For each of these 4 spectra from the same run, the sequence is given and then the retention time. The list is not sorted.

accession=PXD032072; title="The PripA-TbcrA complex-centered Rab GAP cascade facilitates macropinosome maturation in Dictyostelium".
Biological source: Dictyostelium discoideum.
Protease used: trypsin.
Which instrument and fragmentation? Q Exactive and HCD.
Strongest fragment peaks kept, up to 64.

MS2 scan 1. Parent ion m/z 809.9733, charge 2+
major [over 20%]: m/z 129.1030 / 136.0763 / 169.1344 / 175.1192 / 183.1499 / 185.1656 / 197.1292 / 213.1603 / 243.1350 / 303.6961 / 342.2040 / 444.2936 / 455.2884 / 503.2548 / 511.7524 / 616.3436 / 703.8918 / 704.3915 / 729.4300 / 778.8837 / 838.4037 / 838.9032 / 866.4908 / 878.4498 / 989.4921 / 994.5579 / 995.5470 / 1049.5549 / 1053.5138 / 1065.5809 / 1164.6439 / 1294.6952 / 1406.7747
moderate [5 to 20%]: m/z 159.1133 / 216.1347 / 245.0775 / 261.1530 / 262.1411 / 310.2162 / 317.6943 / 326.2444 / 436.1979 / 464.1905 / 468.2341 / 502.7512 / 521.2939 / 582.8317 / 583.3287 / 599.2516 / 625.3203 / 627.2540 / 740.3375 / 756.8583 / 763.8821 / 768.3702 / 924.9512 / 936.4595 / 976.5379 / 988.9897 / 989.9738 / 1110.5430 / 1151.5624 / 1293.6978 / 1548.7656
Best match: LVLEVAQHLGDGIVR [secure, 99%]
Fragment annotation: y1+ = 175.1192, y4+ = 444.2936, y6+ = 616.3436, y7+ = 729.4300, y8+ = 866.4908, y9+ = 994.5579, y10+ = 1065.5809, y11+ = 1164.6439, y11++ = 582.8317, y12+ = 1293.6978, y13+ = 1406.7747, y13++ = 703.8918, b2+ = 213.1603, b3+ = 326.2444, b4+ = 455.2884, y9-H2O+ = 976.5379, a2+ = 185.1656, internal-LE = 243.1350, internal-VLE = 342.2040, y11++ iso1 = 583.3287, y13++ iso1 = 704.3915
Retention time: 54.0 min

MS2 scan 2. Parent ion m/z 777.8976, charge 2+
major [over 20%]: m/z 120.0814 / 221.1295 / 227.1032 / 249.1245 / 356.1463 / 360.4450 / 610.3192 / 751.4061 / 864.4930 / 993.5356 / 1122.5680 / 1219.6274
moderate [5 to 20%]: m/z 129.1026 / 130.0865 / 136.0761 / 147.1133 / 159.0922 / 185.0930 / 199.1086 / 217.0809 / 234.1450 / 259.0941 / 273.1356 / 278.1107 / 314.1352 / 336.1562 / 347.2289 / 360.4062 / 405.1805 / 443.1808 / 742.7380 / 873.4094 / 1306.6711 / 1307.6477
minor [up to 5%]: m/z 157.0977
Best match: TFSPEEISSMVLSK [secure, 99%]
Fragment annotation: y1+ = 147.1133, y2+ = 234.1450, y3+ = 347.2289, y7+ = 751.4061, y8+ = 864.4930, y9+ = 993.5356, y10+ = 1122.5680, y11+ = 1219.6274, y11++ = 610.3192, y12+ = 1306.6711, b2+ = 249.1245, b3+ = 336.1562, y1-H2O+ = 129.1026, y1-NH3+ = 130.0865, b8-H2O+ = 873.4094, a2+ = 221.1295, internal-SP-CO = 157.0977, internal-SP = 185.0930, internal-PE-CO = 199.1086, internal-PE = 227.1032, internal-EE = 259.0941, internal-SPE = 314.1352, internal-PEE = 356.1463, internal-SSMV = 405.1805, internal-SPEE = 443.1808, immonium F = 120.0814
Retention time: 61.7 min

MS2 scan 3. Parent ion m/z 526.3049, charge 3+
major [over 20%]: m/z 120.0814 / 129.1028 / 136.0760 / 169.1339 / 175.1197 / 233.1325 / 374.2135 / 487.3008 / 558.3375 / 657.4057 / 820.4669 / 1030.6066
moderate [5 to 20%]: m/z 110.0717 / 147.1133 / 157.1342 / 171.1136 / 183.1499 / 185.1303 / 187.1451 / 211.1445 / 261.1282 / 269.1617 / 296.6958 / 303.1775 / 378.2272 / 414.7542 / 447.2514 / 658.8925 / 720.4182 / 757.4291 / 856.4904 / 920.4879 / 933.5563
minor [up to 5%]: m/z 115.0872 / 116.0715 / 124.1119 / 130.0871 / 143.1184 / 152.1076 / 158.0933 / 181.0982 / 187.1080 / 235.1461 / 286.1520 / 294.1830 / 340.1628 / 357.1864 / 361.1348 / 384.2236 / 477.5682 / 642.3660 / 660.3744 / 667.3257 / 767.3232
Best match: M[Oxidation]IGTKPLYVALAQR [secure, 99%]
Fragment annotation: y1+ = 175.1197, y2+ = 303.1775, y3+ = 374.2135, y4+ = 487.3008, y5+ = 558.3375, y6+ = 657.4057, y7+ = 820.4669, y8+ = 933.5563, y9+ = 1030.6066, y12++ = 658.8925, b2+ = 261.1282, b7+ = 757.4291, b8+ = 920.4879, y1-NH3+ = 158.0933, y2-NH3+ = 286.1520, y3-NH3+ = 357.1864, b8-CH4SO+ = 856.4904, a2+ = 233.1325, internal-IG-CO = 143.1184, internal-AL-CO = 157.1342, internal-IG = 171.1136, internal-PL-CO = 183.1499, internal-AL = 185.1303, internal-PL = 211.1445, internal-GTKP = 384.2236, immonium Y = 136.0760
Retention time: 40.5 min

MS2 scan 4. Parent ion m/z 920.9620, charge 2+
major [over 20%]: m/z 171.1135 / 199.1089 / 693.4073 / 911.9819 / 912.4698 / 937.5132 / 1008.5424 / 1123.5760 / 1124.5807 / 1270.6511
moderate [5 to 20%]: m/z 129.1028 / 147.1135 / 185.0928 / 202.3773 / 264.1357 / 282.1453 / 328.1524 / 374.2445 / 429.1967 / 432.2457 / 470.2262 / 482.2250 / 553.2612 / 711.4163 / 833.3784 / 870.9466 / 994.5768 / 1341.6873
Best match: TPTEAAFDAPESHIGVAK [secure, 99%]
Fragment annotation: y1+ = 147.1135, y4+ = 374.2445, y7+ = 711.4163, y9+ = 937.5132, y10+ = 1008.5424, y11+ = 1123.5760, y12+ = 1270.6511, y13+ = 1341.6873, b2+ = 199.1089, b4+ = 429.1967, b8+ = 833.3784, y1-H2O+ = 129.1028, y7-H2O+ = 693.4073, b3-H2O+ = 282.1453, b5-H2O+ = 482.2250, b6-H2O+ = 553.2612, a2+ = 171.1135, internal-PTE = 328.1524, internal-PTEAA = 470.2262
Retention time: 37.7 min